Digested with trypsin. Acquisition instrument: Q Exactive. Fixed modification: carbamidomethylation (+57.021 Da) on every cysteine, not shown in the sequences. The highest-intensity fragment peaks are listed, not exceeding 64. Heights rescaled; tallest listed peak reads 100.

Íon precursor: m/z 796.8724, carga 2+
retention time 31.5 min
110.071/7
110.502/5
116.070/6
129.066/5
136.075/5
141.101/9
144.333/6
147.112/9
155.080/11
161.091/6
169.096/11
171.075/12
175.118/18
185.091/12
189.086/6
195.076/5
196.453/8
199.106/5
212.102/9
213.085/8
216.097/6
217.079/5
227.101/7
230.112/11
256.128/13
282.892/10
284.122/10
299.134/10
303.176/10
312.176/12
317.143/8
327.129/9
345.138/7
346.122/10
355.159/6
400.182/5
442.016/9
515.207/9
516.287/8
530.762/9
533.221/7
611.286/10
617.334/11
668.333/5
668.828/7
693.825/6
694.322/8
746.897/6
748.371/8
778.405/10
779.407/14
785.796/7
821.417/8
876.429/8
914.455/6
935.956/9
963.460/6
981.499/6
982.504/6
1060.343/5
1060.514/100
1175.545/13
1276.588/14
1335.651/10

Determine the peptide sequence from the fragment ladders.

The precursor appears at m/z 796.8724 with charge 2+; its neutral mass is 1591.730 Da.

y ladder, read from the C-terminal end, beginning with water plus a proton (19.018):
y1 175.118: +156.100 = R
y2 303.176: +128.058 = Q
y4 516.287: +213.111 = a gap consistent with G + R, or N + V
y5 617.334: +101.047 = T
y6 748.371: +131.037 = M
y7 876.429: +128.058 = Q
y8 963.460: +87.031 = S
y9 1060.514: +97.054 = P
y10 1175.545: +115.031 = D
y11 1276.588: +101.043 = T
Taking the last y ion from MH+ leaves 316.15 = a gap consistent with C(+57.02) + R

b series, N-terminal end first, starting from the mass of a proton (1.007):
b2 189.086: +188.079 = a gap consistent with G + M, or S + T
b3 317.143: +128.057 = Q
b5 533.221: +216.078 = a gap consistent with D + T, or E + S

Sequence with mass gaps: [188.079 Da]QTDPSQMT[213.111 Da]QR.

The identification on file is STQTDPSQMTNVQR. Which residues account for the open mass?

ST accounts for the 188.079 gap (calc. 188.080).
NV accounts for the 213.111 gap (calc. 213.111).
Peptide mass: 1591.726 Da (calculated).

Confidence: 0.99
Labelled peaks: a2 (161.09) | b2-H2O (171.08) | y1 (175.12) | PS internal (185.09) | b2 (189.09) | TQ-H2O internal (212.10) | DP internal (213.09) | SQ internal (216.10) | TD internal (217.08) | TQ internal (230.11) | b3-H2O (299.13) | y2 (303.18) | b3 (317.14) | QTD-H2O internal (327.13) | QTD internal (345.14) | b4-H2O (400.18) | b5-H2O (515.21) | y4 (516.29) | y9^2 (530.76) | b5 (533.22) | y5 (617.33) | y12-H2O^2 (693.83) | y12-NH3^2 (694.32) | y6 (748.37) | y7 (876.43) | y8 (963.46) | y9 (1060.51) | y10 (1175.55) | y11 (1276.59)